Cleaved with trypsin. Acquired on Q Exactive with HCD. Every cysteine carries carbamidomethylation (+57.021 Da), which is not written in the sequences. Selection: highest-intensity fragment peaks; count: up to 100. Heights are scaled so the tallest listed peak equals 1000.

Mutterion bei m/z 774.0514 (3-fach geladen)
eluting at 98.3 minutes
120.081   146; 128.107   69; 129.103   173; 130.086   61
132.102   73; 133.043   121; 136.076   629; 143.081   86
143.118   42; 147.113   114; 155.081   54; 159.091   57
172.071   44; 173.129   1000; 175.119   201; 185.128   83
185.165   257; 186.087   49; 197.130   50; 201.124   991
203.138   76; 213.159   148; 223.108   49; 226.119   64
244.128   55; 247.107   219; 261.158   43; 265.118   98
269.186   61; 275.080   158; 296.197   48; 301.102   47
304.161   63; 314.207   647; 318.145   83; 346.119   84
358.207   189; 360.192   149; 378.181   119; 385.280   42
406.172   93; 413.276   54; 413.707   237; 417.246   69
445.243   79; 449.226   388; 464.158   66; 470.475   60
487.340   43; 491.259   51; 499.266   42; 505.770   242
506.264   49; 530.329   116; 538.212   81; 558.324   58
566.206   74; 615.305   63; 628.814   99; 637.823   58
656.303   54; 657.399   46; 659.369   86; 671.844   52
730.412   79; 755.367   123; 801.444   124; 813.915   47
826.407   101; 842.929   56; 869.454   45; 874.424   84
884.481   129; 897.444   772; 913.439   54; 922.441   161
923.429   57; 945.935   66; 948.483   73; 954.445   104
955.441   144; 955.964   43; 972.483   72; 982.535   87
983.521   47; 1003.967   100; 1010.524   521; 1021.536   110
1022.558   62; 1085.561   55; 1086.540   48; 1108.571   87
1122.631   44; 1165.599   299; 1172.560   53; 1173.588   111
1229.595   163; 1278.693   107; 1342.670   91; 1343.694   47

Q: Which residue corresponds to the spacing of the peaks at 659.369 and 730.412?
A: The match is alanine (A): gap 71.043, residue mass 71.037.

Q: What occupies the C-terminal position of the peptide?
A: Residue: arginine (R).

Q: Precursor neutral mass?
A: A neutral mass of 2319.132 Da follows from (m/z − 1.00728) × 3.

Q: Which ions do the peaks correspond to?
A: 175.119 y1+; 304.161 y2+; 417.246 y3+; 530.329 y4+; 659.369 y5+; 730.412 y6+; 801.444 y7+; 948.483 y8+; 1172.560 y10+; 1229.595 y11+; 615.305 y11++; 1342.670 y12+; 671.844 y12++; 874.424 y17++; 954.445 y18++; 1003.967 y19++; 201.124 b2+; 314.207 b3+; 413.276 b4+; 884.481 y8-CH4SO+; 1021.536 y9-CH4SO+; 1108.571 y10-CH4SO+; 1165.599 y11-CH4SO+; 922.441 y18-CH4SO++; 945.935 y18-NH3++; 296.197 b3-H2O+; 173.129 a2+; 385.280 a4+; 186.087 internal-GGA; 275.080 internal-CGG; 346.119 internal-CGGA; 133.043 imm(C(cam)); 136.076 imm(Y)

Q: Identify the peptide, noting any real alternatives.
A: {"SILVCGGAGYIGSHM[Oxidation]AAELLER": 0.99}

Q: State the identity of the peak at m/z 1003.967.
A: At m/z 1003.967: y19++, corresponding to the last 19 residues (VCGGAGYIGSHMAAELLER), charge 2+.